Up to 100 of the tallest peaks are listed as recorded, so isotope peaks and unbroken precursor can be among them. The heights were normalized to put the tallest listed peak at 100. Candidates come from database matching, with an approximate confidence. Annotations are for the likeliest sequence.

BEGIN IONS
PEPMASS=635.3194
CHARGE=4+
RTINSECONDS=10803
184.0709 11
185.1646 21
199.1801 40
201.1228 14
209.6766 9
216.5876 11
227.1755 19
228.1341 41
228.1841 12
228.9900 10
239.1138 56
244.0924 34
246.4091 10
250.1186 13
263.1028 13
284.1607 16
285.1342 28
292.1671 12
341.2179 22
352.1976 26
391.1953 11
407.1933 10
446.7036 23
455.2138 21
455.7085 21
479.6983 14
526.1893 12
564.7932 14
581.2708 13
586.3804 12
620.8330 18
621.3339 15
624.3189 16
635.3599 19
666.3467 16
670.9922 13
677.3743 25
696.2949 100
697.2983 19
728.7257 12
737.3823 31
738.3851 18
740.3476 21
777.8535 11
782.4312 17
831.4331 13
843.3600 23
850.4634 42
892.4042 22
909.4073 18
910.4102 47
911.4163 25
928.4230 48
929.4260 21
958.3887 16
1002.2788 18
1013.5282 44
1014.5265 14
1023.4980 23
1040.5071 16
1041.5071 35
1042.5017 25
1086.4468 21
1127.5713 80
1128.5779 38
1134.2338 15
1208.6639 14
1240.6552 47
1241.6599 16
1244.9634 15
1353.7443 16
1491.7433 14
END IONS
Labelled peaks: 666.3467 (y5); 737.3823 (y6); 850.4634 (y7); 284.1607 (y7+++); 1013.5282 (y8); 1127.5713 (y9); 1240.6552 (y10); 620.8330 (y10++); 1353.7443 (y11); 677.3743 (y11++); 239.1138 (b2); 352.1976 (b3); 581.2708 (b6); 696.2949 (b7); 843.3600 (b8); 958.3887 (b9); 479.6983 (b9++); 1086.4468 (b10); 782.4312 (y13-NH3++); 199.1801 (int(II-CO)); 227.1755 (int(II)); 228.1341 (int(QV)); 244.0924 (int(DQ)); 263.1028 (int(DF)); 341.2179 (int(QVI)); 391.1953 (int(INY)); 621.3339 (y10++ isotope); 697.2983 (b7 isotope); 738.3851 (y6 isotope); 1014.5265 (y8 isotope); 1128.5779 (y9 isotope); 1241.6599 (y10 isotope)
Best hit: THLGGDDFDQVIINYLADEFKK
Assignment confidence: confident
Mods: none
Error: +1.8 ppm
Backbone bonds with an ion: 14 of 21
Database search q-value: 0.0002
Species: Chlorobaculum tepidum
Precursor neutral mass: 2537.248 Da
Order not shown by the fragments: T1-H2, G4-D6, D18-K22

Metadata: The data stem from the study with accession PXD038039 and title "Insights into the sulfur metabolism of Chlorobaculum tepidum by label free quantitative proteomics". The sample analysed here came from Chlorobaculum tepidum TLS. Experimental condition: material: whole cell lysate; time: 40 hours post incubation. The peptides result from digestion with trypsin. MS2 fragmentation method: HCD.